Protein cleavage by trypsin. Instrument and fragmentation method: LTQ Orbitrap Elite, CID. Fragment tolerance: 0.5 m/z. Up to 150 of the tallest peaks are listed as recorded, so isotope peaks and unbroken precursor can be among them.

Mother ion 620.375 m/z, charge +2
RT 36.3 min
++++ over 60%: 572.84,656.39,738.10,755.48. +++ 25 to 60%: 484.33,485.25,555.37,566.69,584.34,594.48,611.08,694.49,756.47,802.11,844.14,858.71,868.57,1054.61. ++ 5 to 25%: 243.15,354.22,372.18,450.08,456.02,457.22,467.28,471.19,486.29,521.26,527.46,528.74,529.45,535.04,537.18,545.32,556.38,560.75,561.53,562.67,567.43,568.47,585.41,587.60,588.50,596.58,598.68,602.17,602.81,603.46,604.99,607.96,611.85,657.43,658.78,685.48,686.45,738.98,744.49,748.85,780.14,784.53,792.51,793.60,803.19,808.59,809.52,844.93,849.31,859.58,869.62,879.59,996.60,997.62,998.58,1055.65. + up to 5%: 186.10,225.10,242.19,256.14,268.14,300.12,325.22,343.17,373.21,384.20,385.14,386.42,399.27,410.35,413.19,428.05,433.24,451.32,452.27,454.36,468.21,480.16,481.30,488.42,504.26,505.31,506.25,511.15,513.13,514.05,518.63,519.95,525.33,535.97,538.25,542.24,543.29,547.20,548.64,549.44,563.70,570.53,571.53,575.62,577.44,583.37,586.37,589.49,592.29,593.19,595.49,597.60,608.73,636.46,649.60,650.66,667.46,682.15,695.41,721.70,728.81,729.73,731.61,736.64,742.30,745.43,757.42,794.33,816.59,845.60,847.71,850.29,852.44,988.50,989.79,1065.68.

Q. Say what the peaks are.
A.
ion	m/z
y4	484.33
y5 +A	555.37
y6 +T	656.39
y7 +V	755.48
y8 +I	868.57
y9 +E	997.62
y10 +G	1054.61
b2 +GK	186.10
b3 +G	243.15
b4 +E	372.18
b5 +I	485.25
b6 +V	584.34
b7 +T	685.48
b11	1065.68
b3-H2O	225.10
b4-H2O	354.22
a5	457.22
b5-H2O or y4-NH3	467.28
p-H2O²⁺	611.08
b4 iso1	373.21
b5 iso1	486.29
y5 iso1	556.38
b6 iso1	585.41
y6 iso1	657.43
b7 iso1	686.45
y8 iso1	869.62
y9 iso1	998.58
y10 iso1	1055.65

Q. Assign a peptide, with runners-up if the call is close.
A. GKGEIVTAPVIR
ID confidence: confident

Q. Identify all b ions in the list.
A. b2, b3, b4, b5, b6, b7 and b11.

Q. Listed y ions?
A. y4, y5, y6, y7, y8, y9 and y10.

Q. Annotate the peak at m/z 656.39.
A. m/z 656.39 corresponds to y6, i.e. the last 6 residues (TAPVIR), charge 1+.